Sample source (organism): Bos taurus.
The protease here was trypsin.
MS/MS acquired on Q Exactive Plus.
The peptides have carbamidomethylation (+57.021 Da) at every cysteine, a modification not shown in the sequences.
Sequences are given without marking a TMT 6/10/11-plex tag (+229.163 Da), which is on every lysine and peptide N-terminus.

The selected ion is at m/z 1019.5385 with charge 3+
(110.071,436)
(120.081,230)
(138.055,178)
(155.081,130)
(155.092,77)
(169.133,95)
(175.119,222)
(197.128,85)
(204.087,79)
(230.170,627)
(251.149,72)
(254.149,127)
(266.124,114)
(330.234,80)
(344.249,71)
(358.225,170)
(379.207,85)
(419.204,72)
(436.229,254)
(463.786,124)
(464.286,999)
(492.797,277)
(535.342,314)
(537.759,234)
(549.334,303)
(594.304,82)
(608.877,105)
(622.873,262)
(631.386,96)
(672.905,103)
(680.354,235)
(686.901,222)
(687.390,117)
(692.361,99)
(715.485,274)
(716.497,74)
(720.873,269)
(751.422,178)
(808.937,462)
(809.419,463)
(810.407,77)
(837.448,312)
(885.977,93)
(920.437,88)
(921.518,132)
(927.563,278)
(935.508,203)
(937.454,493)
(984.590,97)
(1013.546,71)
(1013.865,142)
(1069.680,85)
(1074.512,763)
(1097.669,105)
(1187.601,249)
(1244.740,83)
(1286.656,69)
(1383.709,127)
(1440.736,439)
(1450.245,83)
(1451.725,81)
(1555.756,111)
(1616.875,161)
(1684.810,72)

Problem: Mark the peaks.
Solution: [(175.119, "y1 +R"), (379.207, "y3 +GF"), (436.229, "y4 +G"), (680.354, "y6 +MI"), (937.454, "y8 +QE"), (1074.512, "y9 +H"), (537.759, "y9 2+"), (1187.601, "y10 +I"), (594.304, "y10 2+"), (1286.656, "y11 +V"), (1383.709, "y12 +P"), (692.361, "y12 2+"), (1440.736, "y13 +G"), (720.873, "y13 2+"), (1555.756, "y14 +D"), (1684.810, "y15 +E"), (358.225, "b1 +Q"), (715.485, "b2 +K"), (927.563, "b4 +PD"), (464.286, "b4 2+"), (984.590, "b5 +G"), (492.797, "b5 2+"), (1097.669, "b6 +I"), (549.334, "b6 2+"), (1244.740, "b7 +F"), (622.873, "b7 2+"), (686.901, "b8 2+ +Q"), (751.422, "b9 2+ +E"), (1616.875, "b10 +D"), (808.937, "b10 2+"), (837.448, "b11 2+ +G"), (885.977, "b12 2+ +P"), (935.508, "b13 2+ +V"), (419.204, "y4-NH3"), (330.234, "a1"), (1069.680, "a6"), (1013.865, "precursor-NH3 3+"), (155.081, "internal GP"), (169.133, "internal PV-CO"), (197.128, "internal PV"), (251.149, "internal IH"), (254.149, "internal GPV"), (266.124, "internal HQ"), (110.071, "imm H"), (120.081, "imm F"), (230.170, "intact tag")]

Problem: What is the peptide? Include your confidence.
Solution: QKPDGIFQEDGPVIHQEMIGGFR, probability 99%

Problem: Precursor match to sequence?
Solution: With a calculated m/z of 1019.5391, the error comes to -0.6 ppm.